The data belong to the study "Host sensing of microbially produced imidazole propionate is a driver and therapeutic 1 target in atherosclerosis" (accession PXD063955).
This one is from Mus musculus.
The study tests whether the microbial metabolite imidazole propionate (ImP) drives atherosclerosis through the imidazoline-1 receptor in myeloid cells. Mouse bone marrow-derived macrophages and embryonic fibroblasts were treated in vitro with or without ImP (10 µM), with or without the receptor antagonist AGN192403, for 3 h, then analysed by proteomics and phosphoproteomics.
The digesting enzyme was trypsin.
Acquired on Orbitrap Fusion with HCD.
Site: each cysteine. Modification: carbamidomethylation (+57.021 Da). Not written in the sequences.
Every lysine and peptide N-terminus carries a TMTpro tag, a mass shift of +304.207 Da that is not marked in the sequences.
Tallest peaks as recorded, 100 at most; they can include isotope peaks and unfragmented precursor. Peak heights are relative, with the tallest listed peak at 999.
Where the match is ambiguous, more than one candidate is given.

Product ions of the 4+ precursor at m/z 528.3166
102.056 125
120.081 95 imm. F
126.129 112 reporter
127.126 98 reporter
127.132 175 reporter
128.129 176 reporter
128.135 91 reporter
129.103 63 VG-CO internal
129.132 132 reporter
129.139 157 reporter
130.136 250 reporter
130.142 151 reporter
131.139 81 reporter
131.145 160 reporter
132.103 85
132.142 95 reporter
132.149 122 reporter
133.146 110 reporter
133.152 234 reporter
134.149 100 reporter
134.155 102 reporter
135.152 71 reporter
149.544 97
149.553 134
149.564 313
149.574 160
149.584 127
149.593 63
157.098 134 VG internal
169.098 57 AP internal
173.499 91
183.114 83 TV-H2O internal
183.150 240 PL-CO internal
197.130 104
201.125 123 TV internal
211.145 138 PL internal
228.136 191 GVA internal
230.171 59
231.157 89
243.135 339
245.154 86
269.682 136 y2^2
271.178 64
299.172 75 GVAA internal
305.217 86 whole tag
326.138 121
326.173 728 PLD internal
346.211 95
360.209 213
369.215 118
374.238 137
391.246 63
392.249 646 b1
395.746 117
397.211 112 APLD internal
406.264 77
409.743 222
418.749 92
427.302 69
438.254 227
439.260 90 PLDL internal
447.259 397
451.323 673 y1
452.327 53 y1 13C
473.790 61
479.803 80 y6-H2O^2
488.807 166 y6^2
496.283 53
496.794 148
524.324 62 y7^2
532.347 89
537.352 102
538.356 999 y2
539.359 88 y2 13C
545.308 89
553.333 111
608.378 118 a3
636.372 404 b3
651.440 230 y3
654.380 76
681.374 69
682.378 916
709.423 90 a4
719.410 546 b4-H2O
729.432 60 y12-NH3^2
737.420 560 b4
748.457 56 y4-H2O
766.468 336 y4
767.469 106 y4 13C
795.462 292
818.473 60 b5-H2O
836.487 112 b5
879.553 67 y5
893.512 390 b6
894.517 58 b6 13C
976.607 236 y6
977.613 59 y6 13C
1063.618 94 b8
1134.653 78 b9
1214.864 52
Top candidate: SPFTVGVAAPLDLSK
Confidence in the match: 99%
Modifications: only the fixed ones
Formula: C85[13C]14H162N18[15N]4O27
Intensity explained: 65%
Bonds covered: 12 of 14
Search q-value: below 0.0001
From protein: Filamin-B (Flnb, Q80X90)
Position in protein: 932-946
Organism: Mus musculus
Observed mass: 2109.237 Da